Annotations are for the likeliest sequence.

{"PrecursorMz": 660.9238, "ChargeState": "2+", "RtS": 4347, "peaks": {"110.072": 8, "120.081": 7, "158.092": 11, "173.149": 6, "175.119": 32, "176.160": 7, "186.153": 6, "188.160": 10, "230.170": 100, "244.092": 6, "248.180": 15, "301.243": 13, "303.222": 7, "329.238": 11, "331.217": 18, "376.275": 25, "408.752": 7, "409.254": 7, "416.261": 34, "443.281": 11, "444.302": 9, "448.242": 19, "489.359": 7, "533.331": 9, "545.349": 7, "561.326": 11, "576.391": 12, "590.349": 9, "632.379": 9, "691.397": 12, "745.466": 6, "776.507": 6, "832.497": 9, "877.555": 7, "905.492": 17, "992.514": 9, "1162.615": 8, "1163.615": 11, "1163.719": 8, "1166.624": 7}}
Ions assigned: {"376.275": "y1", "489.359": "y2", "576.391": "y3", "776.507": "y5", "877.555": "y6", "331.217": "b1", "444.302": "b2", "545.349": "b3", "632.379": "b4", "745.466": "b5", "832.497": "b6", "303.222": "a1", "230.170": "tag ion"}
Shortlist:
  (+229.16)-TITSLSIK(+229.16) (very strong)
Mods: a TMT 6/10/11-plex tag on the N-terminus and a TMT 6/10/11-plex tag on K8
Formula: C54[13C]8H111N11[15N]2O17
Theoretical neutral mass: 1319.8430 Da
Mass error: -7.5 ppm
Bonds covered: 7 of 7
Source protein: Titin (TTN, A0A5F5PKC5)
Species: Equus caballus
Measured neutral mass: 1319.833 Da
Residues whose order the peaks leave open: none
Looks chimeric with: (+229.16)-VNFTVDQIR (2+, m/z 660.87): y1 175.119, y3 416.261, b2 443.281, b3 590.349, b4 691.397, b6 905.492, y8 992.514

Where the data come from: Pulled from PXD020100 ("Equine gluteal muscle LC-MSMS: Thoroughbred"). The specimen is from Equus caballus. Recorded for this sample: strain: Thoroughbred; material: gluteus medius muscle; mixed groups: 5 RER-susceptible and 5 control horses in one TMT11 multiplex. The digesting enzyme was trypsin. Instrument of acquisition: Q Exactive HF.